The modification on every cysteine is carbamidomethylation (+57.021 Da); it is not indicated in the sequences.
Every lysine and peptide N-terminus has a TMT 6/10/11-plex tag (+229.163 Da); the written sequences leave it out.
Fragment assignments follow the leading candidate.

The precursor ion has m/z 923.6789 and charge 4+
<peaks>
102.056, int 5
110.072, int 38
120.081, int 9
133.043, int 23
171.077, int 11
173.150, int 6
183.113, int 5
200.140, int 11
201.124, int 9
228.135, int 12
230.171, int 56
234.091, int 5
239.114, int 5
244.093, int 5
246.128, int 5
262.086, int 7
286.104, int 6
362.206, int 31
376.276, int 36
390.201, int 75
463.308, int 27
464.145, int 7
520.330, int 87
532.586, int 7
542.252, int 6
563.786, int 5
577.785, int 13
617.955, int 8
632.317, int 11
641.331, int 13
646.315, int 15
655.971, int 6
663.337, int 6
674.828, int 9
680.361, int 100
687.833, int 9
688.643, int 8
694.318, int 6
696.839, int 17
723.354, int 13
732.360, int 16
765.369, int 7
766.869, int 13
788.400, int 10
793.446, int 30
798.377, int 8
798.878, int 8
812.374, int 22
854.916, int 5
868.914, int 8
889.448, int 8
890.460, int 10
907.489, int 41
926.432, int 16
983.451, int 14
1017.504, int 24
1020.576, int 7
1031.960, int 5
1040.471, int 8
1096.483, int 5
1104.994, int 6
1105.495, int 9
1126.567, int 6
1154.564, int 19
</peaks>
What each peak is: 376.28 (y1) | 463.31 (y2) | 520.33 (y3) | 680.36 (y4) | 793.45 (y5) | 907.49 (y6) | 1020.58 (y7) | 390.20 (b1) | 641.33 (b4) | 788.40 (b5) | 889.45 (b6) | 1017.50 (b7) | 1154.56 (b8) | 577.79 (b8^2) | 646.32 (b9^2) | 696.84 (b10^2) | 732.36 (b11^2) | 812.37 (b12^2) | 868.91 (b13^2) | 926.43 (b14^2) | 617.96 (b14^3) | 983.45 (b15^2) | 655.97 (b15^3) | 1040.47 (b16^2) | 1104.99 (b17^2) | 663.34 (y4-17) | 890.46 (y6-17) | 687.83 (b10-18^2) | 723.35 (b11-18^2) | 1031.96 (b16-17^2) | 1096.48 (b17-17^2) | 362.21 (a1) | 1126.57 (a8) | 200.14 (int(IN-28)) | 228.14 (int(IN)) | 234.09 (int(CT-28)) | 239.11 (int(HT)) | 244.09 (int(NE)) | 262.09 (int(CT)) | 464.15 (int(CTSD)) | 102.06 (imm(E)) | 110.07 (imm(H)) | 120.08 (imm(F)) | 133.04 (imm(C(cam))) | 230.17 (tag ion) | 1105.50 (b17^2 iso1)
Candidate: CPPGFTQHHTACIDNNECTSDINLCGSK
Probability correct: 0.99
Mods: only the fixed ones | Share of listed intensity explained: 87% | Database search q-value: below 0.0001 | Measured neutral mass: 3690.686 Da | Order not shown by the fragments: P2-G4, C18-D21

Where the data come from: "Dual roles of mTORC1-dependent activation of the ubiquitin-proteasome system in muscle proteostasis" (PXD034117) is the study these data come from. The sample was taken from Mus musculus. Proteolytic enzyme: trypsin. The instrument used was Q Exactive HF.